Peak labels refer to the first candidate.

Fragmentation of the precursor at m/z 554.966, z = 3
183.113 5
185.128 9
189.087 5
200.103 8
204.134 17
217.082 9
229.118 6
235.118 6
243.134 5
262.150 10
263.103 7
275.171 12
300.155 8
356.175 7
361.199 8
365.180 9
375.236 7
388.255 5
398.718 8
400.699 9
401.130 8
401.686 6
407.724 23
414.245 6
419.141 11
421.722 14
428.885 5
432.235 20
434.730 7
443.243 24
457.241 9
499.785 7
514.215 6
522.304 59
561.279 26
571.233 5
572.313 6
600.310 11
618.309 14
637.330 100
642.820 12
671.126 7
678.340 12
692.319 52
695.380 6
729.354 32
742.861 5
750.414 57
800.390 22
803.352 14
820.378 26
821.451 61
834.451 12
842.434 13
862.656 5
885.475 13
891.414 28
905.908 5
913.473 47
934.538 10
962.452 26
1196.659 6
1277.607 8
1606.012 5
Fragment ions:
637.330 y5+
821.451 y7+
522.304 y4+
750.414 y6+
913.473 b8+
729.354 b6+
421.722 b7++
885.475 a8+
842.434 b7+
600.310 b5+
934.538 y8+
262.150 y2+
457.241 b8++
365.180 b6++
185.128 internal LA
300.155 internal AID
375.236 y3+
356.175 b6-H2O++
263.103 internal DF
572.313 a5+
229.118 internal ID
414.245 b3+
243.134 internal EL
Top candidate: RKEGEELAIDFLSR 0.99
Elemental formula: C72H119N21O24
Share of listed intensity explained: 50%
Bond coverage: 9 of 13
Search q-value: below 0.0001
Protein match: YicC family protein (CT0246, Q8KFS6)
Protein positions: 150-163
Measured neutral mass: 1661.876 Da
Residues the ladder does not order: R1-E3, G4-E5, S13-R14

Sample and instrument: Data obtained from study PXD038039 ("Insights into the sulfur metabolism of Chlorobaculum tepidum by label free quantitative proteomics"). The sample derives from Chlorobaculum tepidum TLS. Sample details: material: whole cell lysate; time: 20 hours post incubation. The peptides come from proteins digested with trypsin. Peptide fragmentation: HCD.